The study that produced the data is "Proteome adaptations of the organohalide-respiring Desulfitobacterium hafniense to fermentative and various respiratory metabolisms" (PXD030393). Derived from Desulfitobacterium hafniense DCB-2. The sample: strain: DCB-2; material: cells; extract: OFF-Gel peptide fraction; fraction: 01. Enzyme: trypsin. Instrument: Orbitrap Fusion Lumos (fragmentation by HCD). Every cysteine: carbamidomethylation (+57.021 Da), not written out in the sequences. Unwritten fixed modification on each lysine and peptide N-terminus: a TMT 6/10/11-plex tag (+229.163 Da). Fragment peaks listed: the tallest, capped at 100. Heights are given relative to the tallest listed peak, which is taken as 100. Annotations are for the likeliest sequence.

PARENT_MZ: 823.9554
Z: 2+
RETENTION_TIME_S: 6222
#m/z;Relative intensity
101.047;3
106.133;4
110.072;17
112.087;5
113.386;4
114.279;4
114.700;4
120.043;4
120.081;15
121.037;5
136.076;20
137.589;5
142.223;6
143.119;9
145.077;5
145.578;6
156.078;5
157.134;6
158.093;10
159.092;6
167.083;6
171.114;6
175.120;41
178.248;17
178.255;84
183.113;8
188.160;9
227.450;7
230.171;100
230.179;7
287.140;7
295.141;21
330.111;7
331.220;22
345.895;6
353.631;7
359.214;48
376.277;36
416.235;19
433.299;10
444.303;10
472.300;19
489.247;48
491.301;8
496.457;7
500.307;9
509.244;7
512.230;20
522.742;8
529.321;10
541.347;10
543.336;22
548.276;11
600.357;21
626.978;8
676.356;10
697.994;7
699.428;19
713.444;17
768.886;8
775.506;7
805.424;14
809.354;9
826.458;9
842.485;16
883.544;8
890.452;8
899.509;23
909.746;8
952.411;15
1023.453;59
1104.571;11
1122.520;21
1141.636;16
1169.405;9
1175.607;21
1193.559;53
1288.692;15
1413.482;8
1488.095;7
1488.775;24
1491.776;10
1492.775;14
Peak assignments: y1 +R = 175.120, y6 = 805.424, y9 +GIE = 1104.571, y10 +A = 1175.607, y11 +I = 1288.692, b1 +E = 359.214, b2 +I = 472.300, b3 +A = 543.336, b4 +G = 600.357, b5 +I = 713.444, b6 +E = 842.485, b7 +G = 899.509, b9 +IE = 1141.636, y1-NH3 = 158.093, y3-NH3 = 489.247, a1 = 331.220, a2 = 444.303, R-NH3 immonium = 112.087, W immonium = 159.092, whole tag = 230.171
Plausible peptides:
#1 EIAGIEGIEW(diox)IR (85%)
PTMs: dioxidation on W10 | Formula: C71[13C]4H120N17[15N]O23 | Monoisotopic mass: 1645.8878 Da | Protein match: Ribosomal protein uS12 methylthiotransferase RimO (rimO, B8G086) | Species: Desulfitobacterium hafniense | Precursor neutral mass: 1645.896 Da | Order not shown by the fragments: I8-E9, W10-I11